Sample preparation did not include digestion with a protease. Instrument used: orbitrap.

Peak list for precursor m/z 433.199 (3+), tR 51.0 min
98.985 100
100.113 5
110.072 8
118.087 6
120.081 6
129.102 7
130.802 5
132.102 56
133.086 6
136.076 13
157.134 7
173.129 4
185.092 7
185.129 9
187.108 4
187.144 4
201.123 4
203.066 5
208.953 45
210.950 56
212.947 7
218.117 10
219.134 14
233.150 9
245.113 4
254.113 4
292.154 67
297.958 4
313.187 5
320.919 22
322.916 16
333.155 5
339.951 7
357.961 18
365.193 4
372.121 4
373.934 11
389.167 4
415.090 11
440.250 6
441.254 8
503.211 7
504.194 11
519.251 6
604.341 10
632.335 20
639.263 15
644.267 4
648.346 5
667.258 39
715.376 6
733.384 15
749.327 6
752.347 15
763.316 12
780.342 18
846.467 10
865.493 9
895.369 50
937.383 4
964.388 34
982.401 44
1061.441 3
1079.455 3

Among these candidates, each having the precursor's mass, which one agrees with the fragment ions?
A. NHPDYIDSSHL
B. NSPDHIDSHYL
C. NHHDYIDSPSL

Candidate C, NHHDYIDSPSL. Totals of matched b and y ions: 1 for A, 2 for B and 9 for C.

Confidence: almost certain, 99%
Ion assignments:
- 110.072: immonium H
- 132.102: y1
- 136.076: immonium Y
- 201.123: y2-H2O
- 219.134: y2
- 389.167: b3
- 504.194: b4
- 639.263: a5
- 667.258: b5
- 752.347: a6
- 763.316: b6-NH3
- 780.342: b6
- 895.369: b7
- 964.388: b8-H2O
- 982.401: b8
- 1061.441: b9-H2O
- 1079.455: b9